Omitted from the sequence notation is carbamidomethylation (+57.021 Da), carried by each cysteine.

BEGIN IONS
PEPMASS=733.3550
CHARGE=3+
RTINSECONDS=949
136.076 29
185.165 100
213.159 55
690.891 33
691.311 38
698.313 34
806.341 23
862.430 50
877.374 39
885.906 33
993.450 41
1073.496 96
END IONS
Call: IVSQGYGKEYPVADNGSNSGR
How sure: 90%
Elemental formula: C93H144N28O34
Theoretical neutral mass: 2197.0400 Da
Precursor error: +1.5 ppm
Bonds covered: 6 of 20
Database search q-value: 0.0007
Neutral mass: 2197.043 Da
Peak annotations:
mz,ion
136.076,Y immonium
185.165,a2
213.159,b2
691.311,y7
806.341,y8
877.374,y9
885.906,y17(2+)
993.450,y19(2+)
1073.496,y11

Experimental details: Experimental condition: material: biological traces on historical clothing; extract: SDS-PAGE single band, trypsin digest. Digestion protease: trypsin. The peptides were measured on Orbitrap Astral.